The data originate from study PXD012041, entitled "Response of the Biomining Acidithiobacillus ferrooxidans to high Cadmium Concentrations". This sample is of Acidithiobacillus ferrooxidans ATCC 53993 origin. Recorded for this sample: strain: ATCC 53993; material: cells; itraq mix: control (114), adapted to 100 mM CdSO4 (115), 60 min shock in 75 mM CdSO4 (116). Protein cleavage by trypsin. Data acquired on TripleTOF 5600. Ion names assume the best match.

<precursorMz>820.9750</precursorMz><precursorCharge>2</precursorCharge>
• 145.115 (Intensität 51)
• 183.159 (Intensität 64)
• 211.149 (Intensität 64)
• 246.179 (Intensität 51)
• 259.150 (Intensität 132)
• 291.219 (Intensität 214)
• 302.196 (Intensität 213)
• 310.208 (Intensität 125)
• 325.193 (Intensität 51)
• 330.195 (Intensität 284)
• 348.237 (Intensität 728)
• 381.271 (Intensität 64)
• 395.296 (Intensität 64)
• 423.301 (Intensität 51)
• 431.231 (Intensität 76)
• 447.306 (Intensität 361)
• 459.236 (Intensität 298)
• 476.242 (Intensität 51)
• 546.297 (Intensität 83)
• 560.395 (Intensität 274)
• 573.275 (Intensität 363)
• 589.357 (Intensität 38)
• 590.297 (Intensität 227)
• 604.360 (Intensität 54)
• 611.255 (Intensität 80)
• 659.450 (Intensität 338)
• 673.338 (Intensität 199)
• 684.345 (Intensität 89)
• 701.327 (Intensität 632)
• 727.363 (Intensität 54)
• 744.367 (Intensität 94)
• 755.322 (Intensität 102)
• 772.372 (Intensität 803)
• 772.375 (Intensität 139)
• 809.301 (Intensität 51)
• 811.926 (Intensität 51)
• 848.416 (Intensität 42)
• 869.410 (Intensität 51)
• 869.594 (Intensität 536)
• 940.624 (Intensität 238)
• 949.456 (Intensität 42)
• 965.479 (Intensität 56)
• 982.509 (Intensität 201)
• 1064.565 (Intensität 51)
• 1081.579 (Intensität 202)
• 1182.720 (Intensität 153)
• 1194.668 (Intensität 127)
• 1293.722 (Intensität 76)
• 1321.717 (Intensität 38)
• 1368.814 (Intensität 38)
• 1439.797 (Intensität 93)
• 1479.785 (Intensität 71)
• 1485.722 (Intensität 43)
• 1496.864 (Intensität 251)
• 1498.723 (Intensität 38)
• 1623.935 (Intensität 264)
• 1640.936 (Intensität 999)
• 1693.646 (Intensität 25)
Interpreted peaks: y1 +K[+144.1021] 291.219, y2 +G 348.237, y3 +V 447.306, y4 +L 560.395, y5 +V 659.450, y7 +PI 869.594, y8 +A 940.624, y10 +NQ 1182.720, b2 +[+144.1021]-GG 259.150, b3 +A 330.195, b4 +E 459.236, b5 +N 573.275, b6 +Q 701.327, b7 +A 772.372, b8 +P 869.410, b9 +I 982.509, b10 +V 1081.579, b11 +L 1194.668, b12 +V 1293.722, b9-NH3 965.479, b10-NH3 1064.565, a3 302.196, a6 673.338
Peptide candidates:
#1 [+144.1021]-GGAENQAPIVLVGK[+144.1021]: 99%
Elemental formula: C67[13C]6H125N19[15N]2O21 | Monoisotopic mass: 1639.9501 Da | Bond coverage: 12 of 13 | From protein: Probable cytosol aminopeptidase (pepA, B5EKZ2) | Species: Acidithiobacillus ferrooxidans | Residues the ladder does not order: G1-G2